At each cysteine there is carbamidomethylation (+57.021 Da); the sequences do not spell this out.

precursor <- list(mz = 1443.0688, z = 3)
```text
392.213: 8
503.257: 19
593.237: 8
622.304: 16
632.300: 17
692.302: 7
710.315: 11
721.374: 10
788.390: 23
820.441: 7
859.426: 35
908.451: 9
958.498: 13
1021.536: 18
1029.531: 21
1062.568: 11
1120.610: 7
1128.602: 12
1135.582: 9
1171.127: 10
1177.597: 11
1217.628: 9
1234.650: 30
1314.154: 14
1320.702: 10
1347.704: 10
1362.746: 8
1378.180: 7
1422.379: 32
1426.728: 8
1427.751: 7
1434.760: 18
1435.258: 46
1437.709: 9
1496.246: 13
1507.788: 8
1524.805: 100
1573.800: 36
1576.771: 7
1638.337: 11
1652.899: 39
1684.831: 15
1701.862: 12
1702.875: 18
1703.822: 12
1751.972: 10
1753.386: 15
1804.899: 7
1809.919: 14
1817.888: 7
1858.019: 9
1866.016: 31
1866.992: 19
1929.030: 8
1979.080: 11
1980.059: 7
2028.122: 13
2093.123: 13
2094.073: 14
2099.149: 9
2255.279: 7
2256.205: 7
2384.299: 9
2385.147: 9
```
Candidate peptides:
#1 SFAM(+15.99)SAVITEGVKPTLSELEKFEDQPEGIDLEVVTESTGK [90%]
Modifications: oxidation on M4
Molecular formula: C189H304N44O69S
Monoisotopic mass: 4326.1352 Da
Share of listed intensity explained: 18%
Backbone bonds with an ion: 10 of 39
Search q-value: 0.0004
Protein match: Transcription elongation factor SPT5 (SUPT5H, O00267)
Protein's organism: Homo sapiens
Peak identities: y4+ = 392.213; b6-H2O+ = 593.237; y6+ = 622.304; b7-H2O+ = 692.302; b7+ = 710.315; y7+ = 721.374; y8+ = 820.441; y10+ = 1062.568; y11+ = 1177.597; y13+ = 1347.704; y15+ = 1573.800; y16-NH3+ = 1684.831; y16+ = 1701.862; y16+ iso1 = 1702.875

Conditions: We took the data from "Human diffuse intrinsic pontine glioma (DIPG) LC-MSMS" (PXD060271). Source organism: Homo sapiens. Recorded for this sample: material: cells; extract: anti-Flag immunoprecipitation. Proteolysis: trypsin. The instrument was Q Exactive HF, and the fragmentation method was HCD.